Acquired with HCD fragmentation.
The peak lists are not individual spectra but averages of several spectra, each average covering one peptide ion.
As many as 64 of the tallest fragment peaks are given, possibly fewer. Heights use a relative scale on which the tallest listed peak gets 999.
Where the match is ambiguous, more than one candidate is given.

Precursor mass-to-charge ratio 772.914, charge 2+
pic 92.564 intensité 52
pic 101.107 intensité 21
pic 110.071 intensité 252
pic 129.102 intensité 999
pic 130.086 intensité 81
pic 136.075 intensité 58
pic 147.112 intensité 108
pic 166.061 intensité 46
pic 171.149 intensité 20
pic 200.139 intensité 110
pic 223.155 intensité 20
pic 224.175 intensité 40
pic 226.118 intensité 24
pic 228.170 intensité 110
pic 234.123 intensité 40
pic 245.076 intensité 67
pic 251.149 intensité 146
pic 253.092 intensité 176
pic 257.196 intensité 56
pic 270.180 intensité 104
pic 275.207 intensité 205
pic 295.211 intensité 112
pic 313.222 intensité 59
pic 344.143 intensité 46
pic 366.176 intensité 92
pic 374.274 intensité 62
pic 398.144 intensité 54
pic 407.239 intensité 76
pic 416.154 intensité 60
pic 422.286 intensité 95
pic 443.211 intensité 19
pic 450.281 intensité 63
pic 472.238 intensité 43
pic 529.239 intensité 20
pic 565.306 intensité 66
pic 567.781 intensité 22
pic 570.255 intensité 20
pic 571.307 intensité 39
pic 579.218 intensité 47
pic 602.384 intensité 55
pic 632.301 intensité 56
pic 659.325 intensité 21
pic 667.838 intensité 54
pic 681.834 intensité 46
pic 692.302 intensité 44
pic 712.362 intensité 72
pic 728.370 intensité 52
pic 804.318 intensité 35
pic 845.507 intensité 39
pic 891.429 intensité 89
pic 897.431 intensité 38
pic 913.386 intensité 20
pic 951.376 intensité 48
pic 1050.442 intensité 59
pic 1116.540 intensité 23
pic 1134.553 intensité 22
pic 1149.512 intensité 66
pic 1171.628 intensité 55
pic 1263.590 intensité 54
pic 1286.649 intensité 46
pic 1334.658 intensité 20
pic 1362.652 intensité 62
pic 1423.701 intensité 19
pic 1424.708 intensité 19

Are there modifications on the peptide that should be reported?
The answer is yes: a heavy SILAC label on K6.

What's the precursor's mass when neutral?
Neutral mass = 2 × (m/z − 1.00728) = 1543.813 Da.

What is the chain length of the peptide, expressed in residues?
Its length is 12 residues.

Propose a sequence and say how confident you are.
LHDYYK(+8.01)DEVVKK [0.99]

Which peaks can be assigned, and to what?
* 147.112 = y1
* 275.207 = y2
* 374.274 = y3
* 602.384 = y5
* 251.149 = b2
* 366.176 = b3
* 529.239 = b4
* 692.302 = b5
* 129.102 = y1-H2O
* 130.086 = y1-NH3
* 257.196 = y2-H2O
* 223.155 = a2
* 344.143 = internal DEV
* 416.154 = internal HDY
* 443.211 = internal DEVV
* 579.218 = internal HDYY
* 101.107 = K immonium
* 110.071 = H immonium
* 136.075 = Y immonium

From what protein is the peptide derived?
Large ribosomal subunit protein uL5 (rplE, P62399), residues 4 to 15.

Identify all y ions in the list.
y1, y2, y3 and y5.

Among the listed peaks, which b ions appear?
b2, b3, b4 and b5.

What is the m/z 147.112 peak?
Peak m/z 147.112 -> y1: the last residue (K), charge 1+.